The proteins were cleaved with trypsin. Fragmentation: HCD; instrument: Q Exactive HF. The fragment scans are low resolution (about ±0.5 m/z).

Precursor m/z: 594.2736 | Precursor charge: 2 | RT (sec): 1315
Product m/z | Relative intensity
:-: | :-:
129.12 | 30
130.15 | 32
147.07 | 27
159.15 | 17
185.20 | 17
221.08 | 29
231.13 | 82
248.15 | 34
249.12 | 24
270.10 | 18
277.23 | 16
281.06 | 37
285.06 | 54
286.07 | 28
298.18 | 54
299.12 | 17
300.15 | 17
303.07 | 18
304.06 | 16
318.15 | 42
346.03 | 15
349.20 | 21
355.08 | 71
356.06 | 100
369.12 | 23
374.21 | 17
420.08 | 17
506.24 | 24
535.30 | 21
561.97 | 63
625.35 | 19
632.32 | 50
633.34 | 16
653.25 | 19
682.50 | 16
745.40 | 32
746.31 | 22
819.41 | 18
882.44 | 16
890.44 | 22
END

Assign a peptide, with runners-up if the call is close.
{"C(cam)HAHFWTTK": 0.99}

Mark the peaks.
147.07 = y1; 248.15 = y2; 349.20 = y3; 535.30 = y4; 819.41 = y6; 890.44 = y7; 298.18 = b2; 369.12 = b3; 506.24 = b4; 653.25 = b5; 129.12 = y1-H2O; 231.13 = y2-NH3; 270.10 = a2; 159.15 = W immonium

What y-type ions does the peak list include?
y1, y2, y3, y4, y6 and y7.

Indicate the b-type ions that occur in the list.
b2, b3, b4 and b5.